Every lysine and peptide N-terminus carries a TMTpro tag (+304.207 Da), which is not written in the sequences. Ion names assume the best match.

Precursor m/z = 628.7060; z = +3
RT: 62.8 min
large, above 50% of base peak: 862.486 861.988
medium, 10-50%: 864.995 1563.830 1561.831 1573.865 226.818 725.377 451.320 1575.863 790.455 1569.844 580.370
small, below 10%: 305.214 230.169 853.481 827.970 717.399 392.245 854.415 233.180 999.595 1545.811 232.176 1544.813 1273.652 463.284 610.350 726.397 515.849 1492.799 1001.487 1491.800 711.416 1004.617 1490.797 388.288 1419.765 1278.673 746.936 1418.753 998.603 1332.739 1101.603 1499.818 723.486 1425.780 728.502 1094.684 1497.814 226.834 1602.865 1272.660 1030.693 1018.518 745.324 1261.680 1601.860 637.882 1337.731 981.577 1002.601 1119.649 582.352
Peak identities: 451.320 is y1 +K; 1030.693 is y3 +FK; 515.849 is y3 2+; 580.370 is y4 2+ +E; 637.882 is y5 2+ +D; 711.416 is y6 2+ +F; 746.936 is y7 2+ +A; 392.245 is b1 +S; 463.284 is b2 +A; 610.350 is b3 +F; 725.377 is b4 +D; 854.415 is b5 +E; 1001.487 is b6 +F; 717.399 is b7 2+ +K; 582.352 is a3; 305.214 is intact tag
Call: SAFDEFKK (confidence 99%)
Modified residues: only the fixed ones | Chemical formula: C69[13C]21H141N13[15N]6O23 | Explained intensity: 18% | Bonds covered: 7 of 7 | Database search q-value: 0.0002

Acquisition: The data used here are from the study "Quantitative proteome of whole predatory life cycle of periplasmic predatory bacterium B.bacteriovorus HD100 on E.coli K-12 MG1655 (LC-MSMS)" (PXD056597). The sample material stems from Bdellovibrio bacteriovorus HD100. The sample: strain: HD100 and K-12 MG1655; material: cell pellet; genotype: wild type; medium: Ca/HEPES buffer. Enzyme used for proteolysis: trypsin. For these measurements the instrument was Orbitrap Fusion Lumos.